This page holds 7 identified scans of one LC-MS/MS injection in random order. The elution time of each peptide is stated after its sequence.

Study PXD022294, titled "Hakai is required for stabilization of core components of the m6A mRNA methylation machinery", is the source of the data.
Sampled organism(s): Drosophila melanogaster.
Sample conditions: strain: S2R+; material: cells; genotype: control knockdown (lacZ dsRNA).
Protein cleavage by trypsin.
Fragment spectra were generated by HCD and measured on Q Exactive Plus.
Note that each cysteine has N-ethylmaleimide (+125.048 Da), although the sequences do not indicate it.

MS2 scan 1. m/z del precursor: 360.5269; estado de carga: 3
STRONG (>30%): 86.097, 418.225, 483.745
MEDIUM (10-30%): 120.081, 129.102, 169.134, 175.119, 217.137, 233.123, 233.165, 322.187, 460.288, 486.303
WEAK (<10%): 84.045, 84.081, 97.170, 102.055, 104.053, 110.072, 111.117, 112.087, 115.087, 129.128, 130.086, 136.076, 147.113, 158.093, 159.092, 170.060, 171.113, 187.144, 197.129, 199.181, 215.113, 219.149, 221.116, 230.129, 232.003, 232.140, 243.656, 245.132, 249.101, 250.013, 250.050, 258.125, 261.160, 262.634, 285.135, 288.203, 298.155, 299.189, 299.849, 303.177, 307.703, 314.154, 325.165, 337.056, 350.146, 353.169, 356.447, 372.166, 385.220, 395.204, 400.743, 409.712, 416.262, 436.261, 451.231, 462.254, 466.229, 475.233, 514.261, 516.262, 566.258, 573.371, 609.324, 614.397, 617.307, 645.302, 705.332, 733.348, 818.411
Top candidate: IMLRDEFR
Estimated probability: 0.99
Also possible: nothing close
Fragment assignments: [(84.045, "immonium E-H2O"), (86.097, "immonium L/I"), (102.055, "immonium E"), (104.053, "immonium M"), (112.087, "immonium R-NH3"), (120.081, "immonium F"), (158.093, "y1-NH3"), (175.119, "y1"), (217.137, "a2"), (245.132, "b2"), (322.187, "y2"), (353.169, "y5-NH3++"), (385.220, "int(LRD)"), (409.712, "y6-NH3++"), (418.225, "y6++"), (451.231, "y3"), (475.233, "y7-NH3++"), (483.745, "y7++"), (514.261, "int(LRDE)"), (516.262, "int(MLRD)"), (566.258, "y4"), (705.332, "y5-NH3"), (818.411, "y6-NH3")]
RT (min): 93.8

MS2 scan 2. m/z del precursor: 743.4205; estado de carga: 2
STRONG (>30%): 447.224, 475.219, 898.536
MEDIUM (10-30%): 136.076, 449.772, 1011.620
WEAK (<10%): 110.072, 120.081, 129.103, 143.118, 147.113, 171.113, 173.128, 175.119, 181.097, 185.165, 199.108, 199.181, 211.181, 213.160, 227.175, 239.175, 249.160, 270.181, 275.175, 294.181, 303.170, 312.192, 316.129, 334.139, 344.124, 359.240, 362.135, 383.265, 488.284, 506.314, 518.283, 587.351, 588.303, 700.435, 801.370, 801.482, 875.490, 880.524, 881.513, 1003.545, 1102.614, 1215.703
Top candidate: [Gln->pyro-Glu]-QSYILPTIVEALR
Estimated probability: 0.99
Also possible: nothing close
Fragment assignments: [(136.076, "immonium Y"), (171.113, "int(PT-CO)"), (175.119, "y1"), (181.097, "int(PT-H2O)"), (185.165, "int(IV-CO)"), (199.108, "int(PT)"), (199.181, "int(IL-CO)"), (213.160, "int(IV)"), (227.175, "int(IL)"), (294.181, "int(LPT-H2O)"), (312.192, "int(LPT)"), (334.139, "a3"), (344.124, "b3-H2O"), (359.240, "y3"), (362.135, "b3"), (447.224, "a4"), (449.772, "y8++"), (475.219, "b4"), (488.284, "y4"), (506.314, "y9++"), (587.351, "y5"), (588.303, "b5"), (700.435, "y6"), (801.482, "y7"), (880.524, "y8-H2O"), (881.513, "y8-NH3"), (898.536, "y8"), (1011.620, "y9")]
RT (min): 217.0

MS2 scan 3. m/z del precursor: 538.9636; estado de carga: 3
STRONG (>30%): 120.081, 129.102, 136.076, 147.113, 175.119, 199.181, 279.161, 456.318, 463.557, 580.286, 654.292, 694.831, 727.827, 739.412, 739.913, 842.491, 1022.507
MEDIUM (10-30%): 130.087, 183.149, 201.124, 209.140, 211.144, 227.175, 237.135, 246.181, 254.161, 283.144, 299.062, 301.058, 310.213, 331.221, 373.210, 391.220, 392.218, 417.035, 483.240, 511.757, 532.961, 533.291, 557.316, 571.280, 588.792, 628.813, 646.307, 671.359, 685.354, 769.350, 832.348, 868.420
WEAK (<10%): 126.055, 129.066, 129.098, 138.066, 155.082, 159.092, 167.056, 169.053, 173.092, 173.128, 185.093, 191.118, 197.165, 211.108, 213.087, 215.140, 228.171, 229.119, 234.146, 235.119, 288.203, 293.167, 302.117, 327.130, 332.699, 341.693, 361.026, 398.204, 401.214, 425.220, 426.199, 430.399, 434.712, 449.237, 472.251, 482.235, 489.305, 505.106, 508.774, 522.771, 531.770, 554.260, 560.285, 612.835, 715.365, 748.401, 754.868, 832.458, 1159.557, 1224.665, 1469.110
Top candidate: HPRPPPTNFDPLVK
Estimated probability: 0.99
Also possible: nothing close
Fragment assignments: [(120.081, "immonium F"), (129.102, "y1-H2O"), (130.087, "y1-NH3"), (147.113, "y1"), (228.171, "y2-H2O"), (235.119, "b2"), (246.181, "y2"), (293.167, "b5++"), (310.213, "int(PLV)"), (341.693, "b6++"), (373.210, "b3-H2O"), (391.220, "b3"), (392.218, "b7++"), (449.237, "b8++"), (456.318, "y4"), (522.771, "b9++"), (532.961, "p-H2O+++"), (533.291, "p-NH3+++"), (571.280, "b10-H2O++"), (580.286, "b10++"), (612.835, "y11++"), (628.813, "b11++"), (685.354, "b12++"), (739.412, "y13++"), (739.913, "y13++ iso1"), (832.458, "y7"), (1159.557, "b10"), (1224.665, "y11")]
RT (min): 98.2

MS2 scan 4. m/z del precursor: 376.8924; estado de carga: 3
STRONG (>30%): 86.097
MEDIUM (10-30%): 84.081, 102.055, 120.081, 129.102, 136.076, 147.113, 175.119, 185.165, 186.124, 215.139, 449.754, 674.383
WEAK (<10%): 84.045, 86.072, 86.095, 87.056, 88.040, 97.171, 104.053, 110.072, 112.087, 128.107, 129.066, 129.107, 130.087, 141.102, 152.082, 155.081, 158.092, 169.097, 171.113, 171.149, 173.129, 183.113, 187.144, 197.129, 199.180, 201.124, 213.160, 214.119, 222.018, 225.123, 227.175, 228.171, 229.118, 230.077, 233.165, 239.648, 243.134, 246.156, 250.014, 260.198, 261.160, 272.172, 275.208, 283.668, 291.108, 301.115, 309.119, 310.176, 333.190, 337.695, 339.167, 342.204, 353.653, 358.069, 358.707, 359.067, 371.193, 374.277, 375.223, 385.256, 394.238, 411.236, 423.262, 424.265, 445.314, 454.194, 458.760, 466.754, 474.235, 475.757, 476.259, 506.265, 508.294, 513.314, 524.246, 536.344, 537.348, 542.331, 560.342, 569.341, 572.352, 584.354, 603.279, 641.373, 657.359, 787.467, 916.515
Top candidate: IVELNDAVKK
Estimated probability: 0.99
Also possible: nothing close
Fragment assignments: [(84.045, "immonium E-H2O"), (84.081, "immonium K-NH3"), (86.097, "immonium L/I"), (87.056, "immonium N"), (88.040, "immonium D"), (102.055, "immonium E"), (129.102, "y1-H2O"), (130.087, "y1-NH3"), (147.113, "y1"), (185.165, "a2"), (213.160, "b2"), (275.208, "y2"), (301.115, "int(NDA)"), (337.695, "y6++"), (342.204, "b3"), (374.277, "y3"), (394.238, "y7++"), (445.314, "y4"), (449.754, "y8-H2O++"), (458.760, "y8++"), (508.294, "y9++"), (542.331, "y5-H2O"), (560.342, "y5"), (657.359, "y6-NH3"), (674.383, "y6"), (787.467, "y7"), (916.515, "y8")]
RT (min): 66.6

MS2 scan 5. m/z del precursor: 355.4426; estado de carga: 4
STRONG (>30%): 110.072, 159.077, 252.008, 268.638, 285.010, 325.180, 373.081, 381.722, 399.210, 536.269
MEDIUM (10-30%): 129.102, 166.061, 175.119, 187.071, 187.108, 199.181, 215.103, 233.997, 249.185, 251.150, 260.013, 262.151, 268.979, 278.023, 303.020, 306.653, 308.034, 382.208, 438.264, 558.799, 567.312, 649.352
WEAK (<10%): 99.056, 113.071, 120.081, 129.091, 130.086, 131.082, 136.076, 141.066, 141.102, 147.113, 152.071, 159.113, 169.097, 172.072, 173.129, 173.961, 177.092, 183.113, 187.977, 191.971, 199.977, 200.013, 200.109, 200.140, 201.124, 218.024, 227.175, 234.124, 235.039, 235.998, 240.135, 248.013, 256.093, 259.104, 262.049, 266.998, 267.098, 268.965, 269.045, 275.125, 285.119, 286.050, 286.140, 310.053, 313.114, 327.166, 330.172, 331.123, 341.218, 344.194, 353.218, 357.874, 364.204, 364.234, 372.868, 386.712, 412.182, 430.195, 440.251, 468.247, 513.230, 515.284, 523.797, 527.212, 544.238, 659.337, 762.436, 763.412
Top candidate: VDASGNILIHHSR
Estimated probability: 0.99
Also possible: nothing close
Fragment assignments: [(110.072, "immonium H"), (131.082, "int(AS-CO)"), (141.066, "int(AS-H2O)"), (159.077, "int(AS)"), (172.072, "int(GN)"), (175.119, "y1"), (187.071, "int(DA)"), (187.108, "a2"), (199.181, "int(IL-CO)"), (200.109, "y3++"), (215.103, "b2"), (227.175, "int(IL)"), (251.150, "int(IH)"), (259.104, "int(SGN)"), (262.151, "y2"), (268.638, "y4++"), (275.125, "int(HH)"), (286.140, "b3"), (325.180, "y5++"), (331.123, "int(DASG)"), (341.218, "int(NIL)"), (364.234, "int(LIH)"), (381.722, "y6++"), (399.210, "y3"), (412.182, "b5-H2O"), (430.195, "b5"), (438.264, "y7++"), (515.284, "y9-NH3++"), (523.797, "y9++"), (527.212, "b6-NH3"), (536.269, "y4"), (544.238, "b6"), (558.799, "y10-NH3++"), (567.312, "y10++"), (649.352, "y5"), (762.436, "y6")]
RT (min): 65.0

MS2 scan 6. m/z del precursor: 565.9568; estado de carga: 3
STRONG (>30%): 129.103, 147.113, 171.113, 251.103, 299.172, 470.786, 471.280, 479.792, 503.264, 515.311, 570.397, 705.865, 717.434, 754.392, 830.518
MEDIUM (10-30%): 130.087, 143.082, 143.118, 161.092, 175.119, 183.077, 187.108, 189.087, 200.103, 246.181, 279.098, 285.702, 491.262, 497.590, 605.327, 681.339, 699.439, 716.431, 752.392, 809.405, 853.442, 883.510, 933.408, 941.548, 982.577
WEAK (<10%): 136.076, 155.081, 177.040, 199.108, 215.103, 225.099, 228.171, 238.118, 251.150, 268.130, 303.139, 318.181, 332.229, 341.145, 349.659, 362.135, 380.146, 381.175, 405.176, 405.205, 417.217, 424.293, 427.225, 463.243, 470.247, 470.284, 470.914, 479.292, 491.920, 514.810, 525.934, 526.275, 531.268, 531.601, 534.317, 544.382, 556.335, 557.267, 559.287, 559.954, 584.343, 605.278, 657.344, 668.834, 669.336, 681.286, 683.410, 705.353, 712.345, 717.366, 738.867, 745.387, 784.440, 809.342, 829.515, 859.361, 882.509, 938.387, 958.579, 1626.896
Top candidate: STPPADGENQEPVKVK
Estimated probability: 0.99
Also possible: nothing close
Fragment assignments: [(129.103, "y1-H2O"), (130.087, "y1-NH3"), (147.113, "y1"), (161.092, "a2"), (189.087, "b2"), (228.171, "y2-H2O"), (246.181, "y2"), (268.130, "b3-H2O"), (285.702, "y5++"), (341.145, "int(PADG)"), (381.175, "int(PPAD)"), (424.293, "int(PVKV)"), (470.914, "y13+++"), (471.280, "y8++"), (503.264, "y14+++"), (559.954, "p-H2O+++"), (570.397, "y5"), (657.344, "y12++"), (699.439, "y6"), (705.865, "y13++"), (745.387, "y14-H2O++"), (754.392, "y14++"), (941.548, "y8")]
RT (min): 52.6

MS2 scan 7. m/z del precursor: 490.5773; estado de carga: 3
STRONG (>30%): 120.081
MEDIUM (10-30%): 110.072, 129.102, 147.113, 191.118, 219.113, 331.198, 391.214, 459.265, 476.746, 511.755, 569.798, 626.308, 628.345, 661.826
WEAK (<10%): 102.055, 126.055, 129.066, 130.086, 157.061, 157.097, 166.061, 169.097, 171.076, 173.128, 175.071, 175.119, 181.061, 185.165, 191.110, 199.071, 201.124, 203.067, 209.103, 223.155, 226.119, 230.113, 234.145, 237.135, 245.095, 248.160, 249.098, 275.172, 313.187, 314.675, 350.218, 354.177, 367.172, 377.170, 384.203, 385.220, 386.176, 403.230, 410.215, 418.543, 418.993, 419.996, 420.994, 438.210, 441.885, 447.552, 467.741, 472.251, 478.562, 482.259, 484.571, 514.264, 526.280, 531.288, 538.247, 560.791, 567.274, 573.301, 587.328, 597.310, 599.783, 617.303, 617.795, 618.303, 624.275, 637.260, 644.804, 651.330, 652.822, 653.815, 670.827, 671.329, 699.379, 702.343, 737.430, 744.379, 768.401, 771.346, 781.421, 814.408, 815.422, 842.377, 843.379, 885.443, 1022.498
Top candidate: FATQHADAPQQQK
Estimated probability: 0.99
Also possible: nothing close
Fragment assignments: [(110.072, "immonium H"), (120.081, "immonium F"), (129.102, "y1-H2O"), (130.086, "y1-NH3"), (147.113, "y1"), (169.097, "int(AP)"), (191.118, "a2"), (209.103, "int(HA)"), (219.113, "b2"), (226.119, "int(PQ)"), (230.113, "int(TQ)"), (275.172, "y2"), (314.675, "y5++"), (354.177, "int(PQQ)"), (367.172, "int(TQH)"), (377.170, "b7-H2O++"), (386.176, "b7++"), (403.230, "y3"), (438.210, "int(ATQH)"), (484.571, "p-H2O+++"), (511.755, "y9++"), (514.264, "y4-NH3"), (531.288, "y4"), (567.274, "b5-H2O"), (617.303, "y11-H2O++"), (617.795, "y11-NH3++"), (626.308, "y11++"), (628.345, "y5"), (652.822, "y12-H2O++"), (661.826, "y12++"), (699.379, "y6"), (771.346, "b7"), (814.408, "y7"), (842.377, "b8"), (843.379, "b8 iso1"), (885.443, "y8"), (1022.498, "y9")]
Likely interfering peptide: ESDSVHIETSHTK/3 at m/z 490.57, with y2 248.160, y3 385.220, y4 472.251, y5 573.301, y6 702.343, y7 815.422
RT (min): 29.2